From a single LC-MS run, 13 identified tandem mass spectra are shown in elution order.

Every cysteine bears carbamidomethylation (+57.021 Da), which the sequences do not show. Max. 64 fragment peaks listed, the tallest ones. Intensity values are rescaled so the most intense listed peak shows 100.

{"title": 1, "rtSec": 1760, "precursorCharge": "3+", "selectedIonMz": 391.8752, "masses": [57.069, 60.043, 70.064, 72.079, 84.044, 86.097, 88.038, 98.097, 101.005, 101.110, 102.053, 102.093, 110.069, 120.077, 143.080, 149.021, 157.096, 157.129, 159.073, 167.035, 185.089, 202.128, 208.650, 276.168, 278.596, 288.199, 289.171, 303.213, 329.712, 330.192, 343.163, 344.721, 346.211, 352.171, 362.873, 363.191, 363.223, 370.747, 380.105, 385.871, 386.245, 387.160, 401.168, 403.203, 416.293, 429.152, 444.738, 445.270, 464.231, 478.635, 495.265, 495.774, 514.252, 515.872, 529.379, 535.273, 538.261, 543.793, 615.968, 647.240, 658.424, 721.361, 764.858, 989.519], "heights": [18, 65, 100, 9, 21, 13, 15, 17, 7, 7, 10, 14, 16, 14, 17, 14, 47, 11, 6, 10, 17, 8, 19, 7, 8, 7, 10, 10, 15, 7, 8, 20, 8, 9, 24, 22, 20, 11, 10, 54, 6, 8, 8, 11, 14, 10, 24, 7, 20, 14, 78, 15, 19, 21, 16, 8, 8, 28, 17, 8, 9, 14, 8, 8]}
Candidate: SPTDDELLRK [99%]
Identified fragments: 303.213 -> y2, 416.293 -> y3, 208.650 -> y3^2, 529.379 -> y4, 658.424 -> y5, 329.712 -> y5^2, 444.738 -> y7^2, 989.519 -> y8, 495.265 -> y8^2, 543.793 -> y9^2, 185.089 -> b2, 401.168 -> b4, 514.252 -> b9^2, 535.273 -> y9-17^2, 60.043 -> a1, 157.096 -> a2, 385.871 -> precursor-18^3, 70.064 -> imm P, 84.044 -> imm E-18, 86.097 -> imm L/I, 88.038 -> imm D

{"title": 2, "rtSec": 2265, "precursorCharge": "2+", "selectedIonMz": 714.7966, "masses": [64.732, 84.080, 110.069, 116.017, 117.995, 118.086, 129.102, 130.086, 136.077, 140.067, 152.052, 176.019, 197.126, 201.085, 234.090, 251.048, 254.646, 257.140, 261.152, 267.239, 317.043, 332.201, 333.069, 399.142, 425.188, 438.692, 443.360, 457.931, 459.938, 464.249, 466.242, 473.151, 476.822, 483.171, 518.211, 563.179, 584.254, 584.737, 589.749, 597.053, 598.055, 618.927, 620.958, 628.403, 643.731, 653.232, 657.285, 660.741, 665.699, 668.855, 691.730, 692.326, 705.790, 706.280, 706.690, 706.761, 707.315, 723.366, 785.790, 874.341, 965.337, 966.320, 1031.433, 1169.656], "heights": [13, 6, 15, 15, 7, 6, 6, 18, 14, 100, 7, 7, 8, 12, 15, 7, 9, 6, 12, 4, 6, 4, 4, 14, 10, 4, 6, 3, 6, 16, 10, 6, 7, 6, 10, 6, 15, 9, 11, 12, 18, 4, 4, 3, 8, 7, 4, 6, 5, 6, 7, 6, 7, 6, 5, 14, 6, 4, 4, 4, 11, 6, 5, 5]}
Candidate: CTHFCCVPGYK [90%]
Identified fragments: 464.249 -> y4, 584.254 -> y9^2, 399.142 -> b3, 965.337 -> b7, 483.171 -> b7^2, 129.102 -> y1-18, 130.086 -> y1-17, 234.090 -> a2, 705.790 -> precursor-18^2, 706.280 -> precursor-17^2, 84.080 -> imm K-17, 110.069 -> imm H, 136.077 -> imm Y

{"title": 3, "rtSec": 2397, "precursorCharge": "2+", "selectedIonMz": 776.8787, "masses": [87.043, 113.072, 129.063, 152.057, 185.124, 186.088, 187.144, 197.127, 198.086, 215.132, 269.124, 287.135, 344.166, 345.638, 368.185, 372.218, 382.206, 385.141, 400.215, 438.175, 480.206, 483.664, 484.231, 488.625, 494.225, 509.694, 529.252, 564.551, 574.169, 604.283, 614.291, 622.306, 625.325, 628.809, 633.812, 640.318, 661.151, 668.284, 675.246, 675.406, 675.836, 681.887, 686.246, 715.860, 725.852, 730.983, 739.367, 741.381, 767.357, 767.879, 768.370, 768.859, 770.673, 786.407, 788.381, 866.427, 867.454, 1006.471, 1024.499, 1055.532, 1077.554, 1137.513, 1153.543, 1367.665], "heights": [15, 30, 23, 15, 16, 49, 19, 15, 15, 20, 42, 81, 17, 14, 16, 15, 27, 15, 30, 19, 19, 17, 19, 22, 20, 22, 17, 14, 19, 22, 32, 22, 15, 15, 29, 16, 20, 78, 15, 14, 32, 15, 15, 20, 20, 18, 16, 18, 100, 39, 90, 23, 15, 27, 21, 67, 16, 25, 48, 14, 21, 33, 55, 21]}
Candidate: GQTLEGTVVSTDM[Oxidation]AK [99%]
Identified fragments: 480.206 -> y4, 668.284 -> y6, 767.357 -> y7, 866.427 -> y8, 1024.499 -> y10, 1153.543 -> y11, 633.812 -> y12^2, 1367.665 -> y13, 186.088 -> b2, 287.135 -> b3, 400.215 -> b4, 529.252 -> b5, 786.407 -> b8, 1006.471 -> y10-18, 675.836 -> y13-17^2, 739.367 -> y14-18^2, 269.124 -> b3-18, 382.206 -> b4-18, 867.454 -> b9-18, 1055.532 -> b11-18, 767.879 -> precursor-18^2, 768.370 -> precursor-17^2

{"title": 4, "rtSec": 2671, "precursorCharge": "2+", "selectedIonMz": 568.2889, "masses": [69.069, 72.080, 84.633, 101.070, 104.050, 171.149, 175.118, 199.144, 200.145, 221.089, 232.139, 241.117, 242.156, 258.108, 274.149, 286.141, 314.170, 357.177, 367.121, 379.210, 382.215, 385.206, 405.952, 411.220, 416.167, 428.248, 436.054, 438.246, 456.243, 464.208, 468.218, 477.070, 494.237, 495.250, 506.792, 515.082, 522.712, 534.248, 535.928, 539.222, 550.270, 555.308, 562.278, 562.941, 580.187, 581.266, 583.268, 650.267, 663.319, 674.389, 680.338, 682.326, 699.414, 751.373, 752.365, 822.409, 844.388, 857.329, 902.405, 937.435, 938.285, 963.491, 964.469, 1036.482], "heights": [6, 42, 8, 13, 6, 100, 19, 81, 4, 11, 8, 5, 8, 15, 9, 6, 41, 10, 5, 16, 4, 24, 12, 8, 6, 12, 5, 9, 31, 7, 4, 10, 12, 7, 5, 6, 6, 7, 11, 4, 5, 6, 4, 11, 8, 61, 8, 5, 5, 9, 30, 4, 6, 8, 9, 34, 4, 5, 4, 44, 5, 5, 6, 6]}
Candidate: VVDAAVSDFGR [99%]
Identified fragments: 175.118 -> y1, 232.139 -> y2, 379.210 -> y3, 494.237 -> y4, 581.266 -> y5, 680.338 -> y6, 751.373 -> y7, 822.409 -> y8, 937.435 -> y9, 199.144 -> b2, 314.170 -> b3, 385.206 -> b4, 456.243 -> b5, 555.308 -> b6, 663.319 -> y6-17, 171.149 -> a2, 428.248 -> a5, 258.108 -> int DAA, 286.141 -> int VDA, 357.177 -> int VDAA, 72.080 -> imm V

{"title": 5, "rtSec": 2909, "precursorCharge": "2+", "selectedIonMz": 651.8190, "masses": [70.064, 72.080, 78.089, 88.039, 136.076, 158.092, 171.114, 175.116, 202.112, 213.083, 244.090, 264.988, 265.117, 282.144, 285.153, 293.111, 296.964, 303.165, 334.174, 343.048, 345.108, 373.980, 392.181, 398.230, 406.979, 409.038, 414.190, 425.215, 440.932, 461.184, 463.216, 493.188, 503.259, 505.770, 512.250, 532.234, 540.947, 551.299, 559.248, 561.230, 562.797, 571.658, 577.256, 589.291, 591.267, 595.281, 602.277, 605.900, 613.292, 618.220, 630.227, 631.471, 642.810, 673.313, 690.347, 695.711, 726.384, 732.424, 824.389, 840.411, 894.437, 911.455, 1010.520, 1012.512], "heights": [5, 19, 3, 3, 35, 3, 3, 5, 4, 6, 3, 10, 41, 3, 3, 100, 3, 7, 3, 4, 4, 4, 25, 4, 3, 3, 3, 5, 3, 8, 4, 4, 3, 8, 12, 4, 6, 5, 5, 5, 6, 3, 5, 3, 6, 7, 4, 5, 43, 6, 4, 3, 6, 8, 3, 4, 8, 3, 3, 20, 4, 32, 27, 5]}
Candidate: YEVANITSYSR [99%]
Identified fragments: 175.116 -> y1, 425.215 -> y3, 512.250 -> y4, 613.292 -> y5, 726.384 -> y6, 840.411 -> y7, 911.455 -> y8, 1010.520 -> y9, 505.770 -> y9^2, 293.111 -> b2, 392.181 -> b3, 463.216 -> b4, 577.256 -> b5, 690.347 -> b6, 158.092 -> y1-17, 595.281 -> y5-18, 894.437 -> y8-17, 559.248 -> b5-18, 673.313 -> b6-17, 265.117 -> a2, 642.810 -> precursor-18^2, 171.114 -> int VA, 285.153 -> int VAN, 72.080 -> imm V, 136.076 -> imm Y

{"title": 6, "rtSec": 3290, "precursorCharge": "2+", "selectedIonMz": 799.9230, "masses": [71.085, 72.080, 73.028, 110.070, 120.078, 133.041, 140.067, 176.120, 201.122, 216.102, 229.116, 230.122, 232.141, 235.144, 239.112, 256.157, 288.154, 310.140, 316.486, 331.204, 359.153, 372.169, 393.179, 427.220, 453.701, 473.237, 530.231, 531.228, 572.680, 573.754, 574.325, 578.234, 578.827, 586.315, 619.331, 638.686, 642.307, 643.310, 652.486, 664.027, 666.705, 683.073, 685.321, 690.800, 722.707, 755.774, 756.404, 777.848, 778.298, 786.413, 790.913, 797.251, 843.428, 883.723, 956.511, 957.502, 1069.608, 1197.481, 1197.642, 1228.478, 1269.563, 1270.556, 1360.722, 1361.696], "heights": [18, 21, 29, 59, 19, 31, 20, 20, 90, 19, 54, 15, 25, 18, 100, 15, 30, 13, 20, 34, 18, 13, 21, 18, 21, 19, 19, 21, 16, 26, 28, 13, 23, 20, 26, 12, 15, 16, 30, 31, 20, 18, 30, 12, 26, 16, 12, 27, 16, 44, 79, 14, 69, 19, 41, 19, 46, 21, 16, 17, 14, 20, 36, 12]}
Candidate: HTYQLLGPDGSVVGR [99%]
Identified fragments: 232.141 -> y2, 331.204 -> y3, 574.325 -> y6, 786.413 -> y8, 843.428 -> y9, 956.511 -> y10, 1069.608 -> y11, 1197.642 -> y12, 1360.722 -> y13, 239.112 -> b2, 530.231 -> b4, 643.310 -> b5, 756.404 -> b6, 790.913 -> precursor-18^2, 359.153 -> int DGSV, 72.080 -> imm V, 110.070 -> imm H

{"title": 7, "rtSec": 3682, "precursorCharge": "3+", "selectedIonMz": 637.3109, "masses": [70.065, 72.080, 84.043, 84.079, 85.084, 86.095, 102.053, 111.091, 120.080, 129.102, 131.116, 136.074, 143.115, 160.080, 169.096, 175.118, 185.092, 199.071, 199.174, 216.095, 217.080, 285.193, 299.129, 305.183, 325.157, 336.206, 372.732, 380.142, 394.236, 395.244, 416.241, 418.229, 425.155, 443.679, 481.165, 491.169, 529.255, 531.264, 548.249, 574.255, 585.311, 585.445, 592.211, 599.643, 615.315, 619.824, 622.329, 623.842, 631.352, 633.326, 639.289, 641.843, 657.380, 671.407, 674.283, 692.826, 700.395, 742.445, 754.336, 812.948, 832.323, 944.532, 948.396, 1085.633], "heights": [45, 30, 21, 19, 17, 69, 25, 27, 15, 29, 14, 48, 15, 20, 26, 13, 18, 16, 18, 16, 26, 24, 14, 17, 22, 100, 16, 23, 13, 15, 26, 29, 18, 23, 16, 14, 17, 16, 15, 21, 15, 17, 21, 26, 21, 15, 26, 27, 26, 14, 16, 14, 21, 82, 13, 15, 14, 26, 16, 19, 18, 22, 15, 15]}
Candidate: DTYETLENTTAPGVITGK [90%]
Identified fragments: 305.183 -> y3, 671.407 -> y7, 336.206 -> y7^2, 742.445 -> y8, 944.532 -> y10, 217.080 -> b2, 380.142 -> b3, 129.102 -> y1-18, 585.311 -> y12-18^2, 641.843 -> y13-18^2, 199.071 -> b2-18, 491.169 -> b4-18, 592.211 -> b5-18, 948.396 -> b8-18, 70.065 -> imm P, 72.080 -> imm V, 84.043 -> imm E-18, 84.079 -> imm K-17, 86.095 -> imm L/I, 102.053 -> imm E, 136.074 -> imm Y

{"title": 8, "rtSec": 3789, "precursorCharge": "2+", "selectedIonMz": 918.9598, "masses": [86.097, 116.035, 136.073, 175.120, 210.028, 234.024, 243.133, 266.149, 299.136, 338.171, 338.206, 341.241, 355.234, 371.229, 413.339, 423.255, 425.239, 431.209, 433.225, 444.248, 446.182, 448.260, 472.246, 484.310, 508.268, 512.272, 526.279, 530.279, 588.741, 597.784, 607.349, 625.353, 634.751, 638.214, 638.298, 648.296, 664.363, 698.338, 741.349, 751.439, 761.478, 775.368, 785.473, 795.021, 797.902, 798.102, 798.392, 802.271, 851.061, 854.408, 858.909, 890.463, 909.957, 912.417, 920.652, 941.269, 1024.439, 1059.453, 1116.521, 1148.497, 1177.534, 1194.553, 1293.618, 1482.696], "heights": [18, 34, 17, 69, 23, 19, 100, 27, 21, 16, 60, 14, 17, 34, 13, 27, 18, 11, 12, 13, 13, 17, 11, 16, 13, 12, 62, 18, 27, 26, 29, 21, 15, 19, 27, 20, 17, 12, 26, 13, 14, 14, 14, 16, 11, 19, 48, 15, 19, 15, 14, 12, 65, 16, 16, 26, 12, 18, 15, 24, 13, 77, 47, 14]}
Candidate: ELLSTVGLQEEHYYR [99%]
Identified fragments: 175.120 -> y1, 638.298 -> y4, 1024.439 -> y7, 1194.553 -> y9, 597.784 -> y9^2, 1293.618 -> y10, 741.349 -> y12^2, 797.902 -> y13^2, 243.133 -> b2, 1177.534 -> y9-17, 338.206 -> b3-18, 425.239 -> b4-18, 526.279 -> b5-18, 625.353 -> b6-18, 1482.696 -> b13-17, 909.957 -> precursor-18^2, 371.229 -> int TVGL, 86.097 -> imm L/I, 136.073 -> imm Y

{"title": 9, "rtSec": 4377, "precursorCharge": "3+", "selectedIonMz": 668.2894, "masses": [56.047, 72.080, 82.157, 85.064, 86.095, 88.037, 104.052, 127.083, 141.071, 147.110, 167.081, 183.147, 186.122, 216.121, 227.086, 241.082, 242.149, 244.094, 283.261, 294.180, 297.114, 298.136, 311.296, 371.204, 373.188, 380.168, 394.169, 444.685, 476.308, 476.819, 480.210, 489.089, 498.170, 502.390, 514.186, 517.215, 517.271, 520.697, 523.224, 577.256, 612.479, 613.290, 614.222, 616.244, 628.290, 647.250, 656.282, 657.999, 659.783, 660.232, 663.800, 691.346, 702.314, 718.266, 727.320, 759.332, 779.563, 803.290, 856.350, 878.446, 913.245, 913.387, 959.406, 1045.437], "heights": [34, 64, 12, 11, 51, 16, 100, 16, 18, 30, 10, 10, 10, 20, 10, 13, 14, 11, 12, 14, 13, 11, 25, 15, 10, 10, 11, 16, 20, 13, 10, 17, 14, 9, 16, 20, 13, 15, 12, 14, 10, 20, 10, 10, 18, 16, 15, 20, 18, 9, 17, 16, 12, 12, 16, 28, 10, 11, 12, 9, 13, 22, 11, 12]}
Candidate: IQEEQMEAMGDQMGMFK [90%]
Identified fragments: 294.180 -> y2, 913.387 -> y8, 242.149 -> b2, 628.290 -> b5, 759.332 -> b6, 959.406 -> b8, 86.095 -> imm L/I, 104.052 -> imm M

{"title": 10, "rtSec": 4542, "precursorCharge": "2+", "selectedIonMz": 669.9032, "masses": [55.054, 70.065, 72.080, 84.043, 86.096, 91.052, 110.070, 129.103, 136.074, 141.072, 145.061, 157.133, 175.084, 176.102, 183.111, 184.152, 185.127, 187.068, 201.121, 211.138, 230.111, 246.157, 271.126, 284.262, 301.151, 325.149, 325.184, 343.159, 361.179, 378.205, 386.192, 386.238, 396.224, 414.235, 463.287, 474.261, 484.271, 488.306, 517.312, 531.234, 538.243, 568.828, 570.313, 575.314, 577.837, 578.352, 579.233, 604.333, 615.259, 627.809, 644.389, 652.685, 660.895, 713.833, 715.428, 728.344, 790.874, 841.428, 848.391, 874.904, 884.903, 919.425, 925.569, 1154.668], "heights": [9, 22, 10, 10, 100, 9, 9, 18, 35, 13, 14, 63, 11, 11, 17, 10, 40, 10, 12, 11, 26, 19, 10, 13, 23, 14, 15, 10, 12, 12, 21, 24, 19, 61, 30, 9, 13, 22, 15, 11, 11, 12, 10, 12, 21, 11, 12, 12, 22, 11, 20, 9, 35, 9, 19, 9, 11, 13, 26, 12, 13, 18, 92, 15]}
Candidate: ALTGAPLAGVEVLK [90%]
Identified fragments: 488.306 -> y4, 644.389 -> y6, 715.428 -> y7, 925.569 -> y9, 463.287 -> y9^2, 1154.668 -> y12, 577.837 -> y12^2, 185.127 -> b2, 414.235 -> b5, 129.103 -> y1-18, 568.828 -> y12-18^2, 325.184 -> b4-18, 396.224 -> b5-18, 157.133 -> a2, 386.238 -> a5, 660.895 -> precursor-18^2, 230.111 -> int TGA, 70.065 -> imm P, 72.080 -> imm V, 84.043 -> imm E-18, 86.096 -> imm L/I

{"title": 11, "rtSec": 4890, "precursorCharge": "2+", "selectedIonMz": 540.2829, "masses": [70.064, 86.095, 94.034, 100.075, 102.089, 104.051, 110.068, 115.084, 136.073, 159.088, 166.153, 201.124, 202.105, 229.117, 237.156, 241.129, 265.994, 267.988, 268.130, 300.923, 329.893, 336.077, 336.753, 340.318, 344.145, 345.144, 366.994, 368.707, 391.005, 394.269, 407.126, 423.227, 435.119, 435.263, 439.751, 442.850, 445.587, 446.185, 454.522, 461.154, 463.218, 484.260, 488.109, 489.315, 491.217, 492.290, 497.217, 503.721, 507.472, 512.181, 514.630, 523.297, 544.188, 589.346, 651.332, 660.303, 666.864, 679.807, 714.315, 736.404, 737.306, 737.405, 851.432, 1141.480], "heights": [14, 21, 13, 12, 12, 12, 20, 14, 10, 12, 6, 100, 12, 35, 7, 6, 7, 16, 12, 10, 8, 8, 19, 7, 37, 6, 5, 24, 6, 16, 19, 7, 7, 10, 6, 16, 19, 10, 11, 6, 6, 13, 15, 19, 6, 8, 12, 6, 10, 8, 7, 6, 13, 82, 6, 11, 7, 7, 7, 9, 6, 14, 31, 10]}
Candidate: DIDFPVFAR [98%]
Identified fragments: 492.290 -> y4, 589.346 -> y5, 736.404 -> y6, 368.707 -> y6^2, 851.432 -> y7, 229.117 -> b2, 344.145 -> b3, 491.217 -> b4, 201.124 -> a2, 463.218 -> a4, 70.064 -> imm P, 86.095 -> imm L/I

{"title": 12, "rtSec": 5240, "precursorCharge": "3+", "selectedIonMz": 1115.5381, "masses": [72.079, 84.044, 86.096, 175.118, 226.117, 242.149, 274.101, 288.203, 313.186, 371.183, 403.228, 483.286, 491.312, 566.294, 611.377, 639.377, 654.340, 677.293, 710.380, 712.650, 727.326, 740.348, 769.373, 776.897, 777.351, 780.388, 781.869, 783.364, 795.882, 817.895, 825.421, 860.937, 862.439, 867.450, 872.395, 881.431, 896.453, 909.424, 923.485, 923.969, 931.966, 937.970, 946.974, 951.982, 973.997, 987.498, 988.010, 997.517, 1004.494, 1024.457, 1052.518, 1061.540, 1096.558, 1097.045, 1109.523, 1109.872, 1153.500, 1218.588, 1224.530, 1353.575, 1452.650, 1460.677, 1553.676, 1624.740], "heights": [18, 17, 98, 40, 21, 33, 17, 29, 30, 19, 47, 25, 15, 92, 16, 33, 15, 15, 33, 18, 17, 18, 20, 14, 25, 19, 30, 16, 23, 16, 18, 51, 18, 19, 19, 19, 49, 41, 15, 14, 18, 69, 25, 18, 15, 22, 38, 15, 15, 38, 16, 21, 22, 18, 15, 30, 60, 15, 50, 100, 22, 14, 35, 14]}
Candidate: IQALGGVPHASMATLSDAATVEAEDEDVYDIR [99%]
Identified fragments: 175.118 -> y1, 288.203 -> y2, 403.228 -> y3, 566.294 -> y4, 780.388 -> y6, 909.424 -> y7, 1024.457 -> y8, 1153.500 -> y9, 1224.530 -> y10, 1353.575 -> y11, 677.293 -> y11^2, 1452.650 -> y12, 1553.676 -> y13, 777.351 -> y13^2, 1624.740 -> y14, 242.149 -> b2, 313.186 -> b3, 483.286 -> b5, 639.377 -> b7, 825.421 -> b17^2, 860.937 -> b18^2, 896.453 -> b19^2, 946.974 -> b20^2, 1096.558 -> b23^2, 1218.588 -> b25^2, 937.970 -> b20-18^2, 987.498 -> b21-18^2, 988.010 -> b21-17^2, 1052.518 -> b22-17^2, 1109.523 -> precursor-18^3, 1109.872 -> precursor-17^3, 274.101 -> int SDA, 72.079 -> imm V, 84.044 -> imm E-18, 86.096 -> imm L/I

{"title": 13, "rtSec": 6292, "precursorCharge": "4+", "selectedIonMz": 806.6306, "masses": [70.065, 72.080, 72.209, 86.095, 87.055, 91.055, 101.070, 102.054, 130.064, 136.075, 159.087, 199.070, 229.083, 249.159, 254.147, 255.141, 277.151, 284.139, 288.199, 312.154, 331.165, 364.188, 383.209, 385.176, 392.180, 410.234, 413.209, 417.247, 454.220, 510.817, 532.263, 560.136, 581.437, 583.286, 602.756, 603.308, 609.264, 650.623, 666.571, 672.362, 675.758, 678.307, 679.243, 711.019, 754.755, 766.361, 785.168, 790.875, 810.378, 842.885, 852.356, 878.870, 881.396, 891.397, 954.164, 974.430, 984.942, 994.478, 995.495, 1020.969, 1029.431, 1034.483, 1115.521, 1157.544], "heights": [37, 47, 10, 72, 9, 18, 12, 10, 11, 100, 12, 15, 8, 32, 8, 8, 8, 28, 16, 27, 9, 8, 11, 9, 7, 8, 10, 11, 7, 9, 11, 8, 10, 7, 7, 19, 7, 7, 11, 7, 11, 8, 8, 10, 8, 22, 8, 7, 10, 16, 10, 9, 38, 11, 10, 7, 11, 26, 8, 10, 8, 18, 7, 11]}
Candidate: ESLYNQANQIAHDEAPWVYLDYADELR [90%]
Identified fragments: 288.199 -> y2, 417.247 -> y3, 532.263 -> y4, 603.308 -> y5, 766.361 -> y6, 881.396 -> y7, 994.478 -> y8, 1157.544 -> y9, 842.885 -> b15^2, 891.397 -> b16^2, 1115.521 -> b19^2, 199.070 -> b2-18, 312.154 -> b3-18, 102.054 -> a1, 284.139 -> int PW, 364.188 -> int SLY, 383.209 -> int PWV, 392.180 -> int YLD, 70.065 -> imm P, 72.080 -> imm V, 86.095 -> imm L/I, 87.055 -> imm N, 101.070 -> imm Q, 136.075 -> imm Y

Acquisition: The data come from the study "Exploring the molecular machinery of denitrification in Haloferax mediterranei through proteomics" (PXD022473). Source organism: Haloferax mediterranei ATCC 33500. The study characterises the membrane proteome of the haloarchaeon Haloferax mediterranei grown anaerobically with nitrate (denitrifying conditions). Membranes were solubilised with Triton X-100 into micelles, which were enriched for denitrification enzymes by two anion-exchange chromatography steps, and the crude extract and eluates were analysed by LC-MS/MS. The sample: strain: R-4 (ATCC 33500); material: membrane fraction (detergent micelles); genotype: wild type; treatment: anaerobic with 50 mM nitrate (denitrifying); time: 6 days anaerobic incubation; medium: 20% salt water with 0.5% yeast extract; extract: Triton X-100 solubilised membrane proteins; method: reversed-phase peptide LC, positive ESI QTOF, Auto MS/MS. Digestion enzyme: trypsin. Fragmentation was done with CID.